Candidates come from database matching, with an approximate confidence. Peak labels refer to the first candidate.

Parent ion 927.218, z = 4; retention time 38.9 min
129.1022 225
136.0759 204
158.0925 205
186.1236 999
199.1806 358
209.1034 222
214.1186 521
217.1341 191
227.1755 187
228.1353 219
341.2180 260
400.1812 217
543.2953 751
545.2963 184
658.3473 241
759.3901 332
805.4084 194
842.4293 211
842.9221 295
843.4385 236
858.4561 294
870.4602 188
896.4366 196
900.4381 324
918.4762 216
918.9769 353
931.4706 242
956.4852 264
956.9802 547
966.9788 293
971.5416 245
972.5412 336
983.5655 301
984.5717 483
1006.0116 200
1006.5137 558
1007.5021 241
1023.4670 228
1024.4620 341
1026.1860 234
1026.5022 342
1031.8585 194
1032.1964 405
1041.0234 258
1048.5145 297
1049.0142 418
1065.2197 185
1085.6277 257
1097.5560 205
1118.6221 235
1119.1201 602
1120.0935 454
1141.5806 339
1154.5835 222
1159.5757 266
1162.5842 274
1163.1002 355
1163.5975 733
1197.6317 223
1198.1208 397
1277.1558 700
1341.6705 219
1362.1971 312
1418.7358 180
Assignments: 129.1022 y_1-H2O | 186.1236 a_2 | 214.1186 b_2 | 400.1812 b_4 | 858.4561 y_14^2+ | 1031.8585 y_26^3+ | 1032.1964 y_26^3+ iso1 | 1041.0234 y_17^2+ | 1097.5560 y_18^2+ | 1197.6317 y_20^2+
Candidate: NVADNVEELDNVSLIHLDHLSQMTDETLEKRK, 60%; alternatively something unlisted, 40%
Neutral mass: 3704.843 Da

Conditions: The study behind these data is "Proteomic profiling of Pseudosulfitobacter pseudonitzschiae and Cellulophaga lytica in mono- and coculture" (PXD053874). Species listed for the study: Cellulophaga lytica and Pseudosulfitobacter pseudonitzschiae. Experimental condition: material: cells from agar colonies; medium: RMAR agar (1.2% agar). The peptides come from proteins digested with trypsin. The instrument was Orbitrap Exploris 480, and the fragmentation method was HCD.